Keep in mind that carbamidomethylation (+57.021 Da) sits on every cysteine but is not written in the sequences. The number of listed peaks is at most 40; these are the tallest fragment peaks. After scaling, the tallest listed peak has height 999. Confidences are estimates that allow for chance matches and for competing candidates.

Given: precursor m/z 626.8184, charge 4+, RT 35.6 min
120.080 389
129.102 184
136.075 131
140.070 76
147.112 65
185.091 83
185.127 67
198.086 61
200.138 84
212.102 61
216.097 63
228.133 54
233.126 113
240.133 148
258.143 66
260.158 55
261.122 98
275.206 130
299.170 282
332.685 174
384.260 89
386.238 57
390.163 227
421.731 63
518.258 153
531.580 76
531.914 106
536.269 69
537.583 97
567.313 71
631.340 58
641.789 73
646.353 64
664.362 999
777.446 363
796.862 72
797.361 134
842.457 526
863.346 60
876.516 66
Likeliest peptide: QTFGSSGTDKQYLNTVIPYEKK [90%]
Formula: C112H174N28O37
Precursor mass error: -6.0 ppm
Neutral mass: 2503.244 Da
Fragment matches: immonium F (120.080), y1-H2O+ (129.102), immonium Y (136.075), y1+ (147.112), int(NT-H2O) (198.086), int(LN-CO) (200.138), b2-H2O+ (212.102), int(NT) (216.097), int(LN) (228.133), int(PY-CO) (233.126), int(EK-H2O) (240.133), int(EK) (258.143), int(PY) (261.122), y2+ (275.206), y5++ (332.685), y3-H2O+ (386.238), int(PYE) (390.163), int(PYEK) (518.258), y4+ (567.313), b12-H2O++ (641.789), y5-H2O+ (646.353), y5+ (664.362), y6+ (777.446), b9-H2O+ (863.346), y7+ (876.516)

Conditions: Source species: Homo sapiens. Digestion of the proteins employed trypsin. Fragmentation technique: HCD.